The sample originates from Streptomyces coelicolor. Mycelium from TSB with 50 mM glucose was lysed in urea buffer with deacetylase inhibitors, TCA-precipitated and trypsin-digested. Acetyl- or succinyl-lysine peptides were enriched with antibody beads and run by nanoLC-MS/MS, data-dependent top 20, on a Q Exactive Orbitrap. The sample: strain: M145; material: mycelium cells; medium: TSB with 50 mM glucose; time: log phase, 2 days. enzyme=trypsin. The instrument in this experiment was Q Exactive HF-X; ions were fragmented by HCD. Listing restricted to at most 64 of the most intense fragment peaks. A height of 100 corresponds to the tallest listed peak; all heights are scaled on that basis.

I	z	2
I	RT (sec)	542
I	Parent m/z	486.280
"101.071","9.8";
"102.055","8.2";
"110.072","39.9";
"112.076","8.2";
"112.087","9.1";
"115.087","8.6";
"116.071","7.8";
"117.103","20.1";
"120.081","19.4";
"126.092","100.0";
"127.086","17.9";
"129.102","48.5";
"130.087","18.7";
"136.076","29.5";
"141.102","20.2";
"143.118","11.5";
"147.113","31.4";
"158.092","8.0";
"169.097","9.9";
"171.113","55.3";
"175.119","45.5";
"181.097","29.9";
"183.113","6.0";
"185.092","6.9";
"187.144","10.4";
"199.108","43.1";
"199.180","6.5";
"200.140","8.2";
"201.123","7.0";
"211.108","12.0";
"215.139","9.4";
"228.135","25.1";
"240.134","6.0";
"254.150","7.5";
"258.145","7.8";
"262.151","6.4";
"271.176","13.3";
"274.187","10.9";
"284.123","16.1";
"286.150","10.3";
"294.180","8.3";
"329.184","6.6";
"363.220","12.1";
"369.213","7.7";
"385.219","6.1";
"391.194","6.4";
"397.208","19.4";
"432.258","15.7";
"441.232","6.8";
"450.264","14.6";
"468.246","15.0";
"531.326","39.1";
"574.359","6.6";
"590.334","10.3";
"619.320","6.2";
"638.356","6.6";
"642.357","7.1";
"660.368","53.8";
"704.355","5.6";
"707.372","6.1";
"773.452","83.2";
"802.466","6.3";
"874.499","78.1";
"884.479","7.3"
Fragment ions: 175.119 [y1 +R]; 262.151 [y2 +S]; 432.258 [y3 +K[Acetyl]]; 531.326 [y4 +V]; 660.368 [y5 +E]; 773.452 [y6 +L]; 874.499 [y7 +T]; 199.108 [b2 +PT]; 441.232 [b4 +LE]; 158.092 [y1-NH3]; 642.357 [y5-H2O]; 181.097 [b2-H2O]; 294.180 [b3-H2O]; 171.113 [a2]; 102.055 [E immonium]; 112.087 [R-NH3 immonium]; 126.092 [K(ac)-NH3 immonium]; 143.118 [K(ac) immonium]
Peptide: PTLEVK[Acetyl]SR 0.99
Modifications: acetylation on K6 | Formula: C42H74N12O14 | Theoretical neutral mass: 970.5447 Da | Matched intensity: 51% | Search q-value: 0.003 | From protein: Small ribosomal subunit protein uS7 (rspG, Q9L0K4) | Organism: Streptomyces coelicolor | Measured neutral mass: 970.545 Da | Stretches of unproven order: none